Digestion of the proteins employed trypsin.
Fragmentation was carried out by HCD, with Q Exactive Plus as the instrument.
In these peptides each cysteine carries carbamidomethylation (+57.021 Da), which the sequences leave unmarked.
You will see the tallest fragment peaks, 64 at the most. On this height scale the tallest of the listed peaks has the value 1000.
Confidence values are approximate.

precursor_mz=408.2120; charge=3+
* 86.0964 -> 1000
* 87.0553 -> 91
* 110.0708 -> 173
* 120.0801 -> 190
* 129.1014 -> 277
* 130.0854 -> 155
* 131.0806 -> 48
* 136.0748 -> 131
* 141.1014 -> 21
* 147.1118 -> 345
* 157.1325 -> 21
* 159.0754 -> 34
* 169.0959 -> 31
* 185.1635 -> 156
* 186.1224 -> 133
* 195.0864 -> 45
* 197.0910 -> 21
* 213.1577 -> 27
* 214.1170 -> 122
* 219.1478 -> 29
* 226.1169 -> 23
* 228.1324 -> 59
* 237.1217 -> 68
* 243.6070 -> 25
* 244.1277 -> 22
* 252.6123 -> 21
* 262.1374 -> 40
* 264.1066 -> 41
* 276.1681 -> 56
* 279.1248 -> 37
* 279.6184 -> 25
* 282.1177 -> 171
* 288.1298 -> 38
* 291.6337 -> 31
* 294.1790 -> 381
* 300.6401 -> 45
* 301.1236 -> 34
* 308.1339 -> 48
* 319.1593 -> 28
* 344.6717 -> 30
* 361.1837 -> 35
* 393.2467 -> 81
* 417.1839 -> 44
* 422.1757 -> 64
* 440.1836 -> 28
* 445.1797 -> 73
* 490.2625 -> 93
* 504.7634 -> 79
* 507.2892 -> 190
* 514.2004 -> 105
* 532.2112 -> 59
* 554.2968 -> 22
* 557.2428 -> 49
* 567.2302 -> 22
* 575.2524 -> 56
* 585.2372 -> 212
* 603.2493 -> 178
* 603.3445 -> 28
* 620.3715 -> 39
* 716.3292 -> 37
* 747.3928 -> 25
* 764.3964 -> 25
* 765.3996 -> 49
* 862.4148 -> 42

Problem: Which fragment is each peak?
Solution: 147.1118 is y1 +K | 294.1790 is y2 +F | 393.2467 is y3 +V | 507.2892 is y4 +N | 620.3715 is y5 +L | 282.1177 is b3 +SGH | 445.1797 is b4 +Y | 532.2112 is b5 +S | 603.2493 is b6 +A | 716.3292 is b7 +L | 129.1014 is y1-H2O | 130.0854 is y1-NH3 | 276.1681 is y2-H2O | 490.2625 is y4-NH3 | 603.3445 is y5-NH3 | 264.1066 is b3-H2O | 514.2004 is b5-H2O | 585.2372 is b6-H2O | 417.1839 is a4 | 575.2524 is a6 | 131.0806 is internal SA-CO | 159.0754 is internal SA | 186.1224 is internal NV-CO | 195.0864 is internal GH | 214.1170 is internal NV | 228.1324 is internal LN | 361.1837 is internal NVF | 86.0964 is imm(L/I) | 87.0553 is imm(N) | 110.0708 is imm(H) | 120.0801 is imm(F) | 136.0748 is imm(Y)

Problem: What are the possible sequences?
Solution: SGHYSALNVFK - 0.99

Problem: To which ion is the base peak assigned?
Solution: What appears at m/z 86.0964 is imm(L/I), namely the immonium ion of leucine or isoleucine.

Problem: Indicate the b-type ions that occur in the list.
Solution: b3, b4, b5, b6 and b7.

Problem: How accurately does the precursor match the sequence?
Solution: The error is 0.0 ppm, given a calculated m/z of 408.2120.

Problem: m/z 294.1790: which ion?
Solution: mz=294.1790; ion=y2; description=the last 2 residues (FK), charge 1+